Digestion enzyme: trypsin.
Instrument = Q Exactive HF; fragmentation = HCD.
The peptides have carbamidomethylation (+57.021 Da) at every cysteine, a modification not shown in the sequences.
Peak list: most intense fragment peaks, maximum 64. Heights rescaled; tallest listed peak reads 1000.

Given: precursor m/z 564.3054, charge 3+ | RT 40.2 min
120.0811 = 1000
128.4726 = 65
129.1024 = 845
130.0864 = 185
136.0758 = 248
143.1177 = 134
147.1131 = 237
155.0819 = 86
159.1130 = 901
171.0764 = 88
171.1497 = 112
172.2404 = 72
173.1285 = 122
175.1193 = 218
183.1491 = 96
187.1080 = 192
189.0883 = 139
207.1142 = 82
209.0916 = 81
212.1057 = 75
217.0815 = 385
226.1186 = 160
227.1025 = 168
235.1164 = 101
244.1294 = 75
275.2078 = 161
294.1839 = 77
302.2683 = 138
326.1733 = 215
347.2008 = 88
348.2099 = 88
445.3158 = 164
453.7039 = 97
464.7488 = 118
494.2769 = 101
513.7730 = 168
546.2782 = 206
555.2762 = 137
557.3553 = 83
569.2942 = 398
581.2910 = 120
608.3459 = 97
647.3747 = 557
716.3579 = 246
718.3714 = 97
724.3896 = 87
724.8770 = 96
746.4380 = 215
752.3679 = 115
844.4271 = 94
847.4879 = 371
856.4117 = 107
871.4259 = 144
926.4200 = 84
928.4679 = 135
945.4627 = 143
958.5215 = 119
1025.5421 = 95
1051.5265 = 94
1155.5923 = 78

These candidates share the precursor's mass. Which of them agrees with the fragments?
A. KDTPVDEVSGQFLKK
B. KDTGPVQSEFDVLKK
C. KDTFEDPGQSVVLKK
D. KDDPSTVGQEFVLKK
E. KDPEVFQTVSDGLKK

Option E: KDPEVFQTVSDGLKK. Looking at matched b and y ions, we get 4 for A, 4 for B, 4 for C, 4 for D and 12 for E.

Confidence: 0.99
Assigned peaks: 147.1131 (y1); 275.2078 (y2); 445.3158 (y4); 647.3747 (y6); 746.4380 (y7); 847.4879 (y8); 724.3896 (y13²⁺); 244.1294 (b2); 569.2942 (b5); 716.3579 (b6); 844.4271 (b7); 945.4627 (b8); 129.1024 (y1-H2O); 130.0864 (y1-NH3); 958.5215 (y9-NH3); 226.1186 (b2-H2O); 227.1025 (b2-NH3); 513.7730 (b9-H2O²⁺); 159.1130 (internal-VS-CO); 187.1080 (internal-VS); 326.1733 (internal-PEV); 120.0811 (immonium F)